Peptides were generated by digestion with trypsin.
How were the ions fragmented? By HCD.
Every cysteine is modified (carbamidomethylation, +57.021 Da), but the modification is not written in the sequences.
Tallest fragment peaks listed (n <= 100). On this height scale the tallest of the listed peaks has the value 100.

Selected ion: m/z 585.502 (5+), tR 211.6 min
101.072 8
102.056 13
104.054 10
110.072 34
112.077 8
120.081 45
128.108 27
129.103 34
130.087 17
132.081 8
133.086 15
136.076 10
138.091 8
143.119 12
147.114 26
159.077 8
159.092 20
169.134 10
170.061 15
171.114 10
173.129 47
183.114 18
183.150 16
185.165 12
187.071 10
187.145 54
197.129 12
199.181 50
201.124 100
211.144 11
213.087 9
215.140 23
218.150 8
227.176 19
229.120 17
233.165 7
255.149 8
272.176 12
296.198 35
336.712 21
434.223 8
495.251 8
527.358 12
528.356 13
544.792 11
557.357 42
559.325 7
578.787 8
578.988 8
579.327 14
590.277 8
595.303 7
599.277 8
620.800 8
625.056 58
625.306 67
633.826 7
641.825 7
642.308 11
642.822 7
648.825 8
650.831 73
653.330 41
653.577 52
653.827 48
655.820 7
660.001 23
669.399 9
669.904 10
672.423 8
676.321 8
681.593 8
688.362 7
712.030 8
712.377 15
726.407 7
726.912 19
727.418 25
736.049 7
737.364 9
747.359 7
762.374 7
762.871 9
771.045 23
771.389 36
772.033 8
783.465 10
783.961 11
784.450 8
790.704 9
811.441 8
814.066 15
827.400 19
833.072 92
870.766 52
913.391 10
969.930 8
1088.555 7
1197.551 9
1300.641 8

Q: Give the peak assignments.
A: 147.114 [y1 +K], 138.091 [y2(2+) +Q], 559.325 [y4 +QR], 672.423 [y5 +L], 336.712 [y5(2+)], 1088.555 [y9], 544.792 [y9(2+)], 1300.641 [y11 +PD], 650.831 [y11(2+)], 434.223 [y11(3+)], 762.871 [y13(2+) +SH], 827.400 [y14(2+) +E], 737.364 [y19(3+)], 771.045 [y20(3+) +T], 814.066 [y21(3+) +E], 833.072 [y22(3+) +G], 870.766 [y23(3+) +L], 201.124 [b2 +VT], 129.103 [y1-18], 130.087 [y1-17], 641.825 [y11-18(2+)], 642.308 [y11-17(2+)], 183.114 [b2-18], 296.198 [b3-18], 173.129 [a2], 101.072 [Imm-Q], 102.056 [Imm-E], 110.072 [Imm-H]

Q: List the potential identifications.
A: VTILGETAERLSESHPDATEDLQRQK
ID confidence: very high, 99%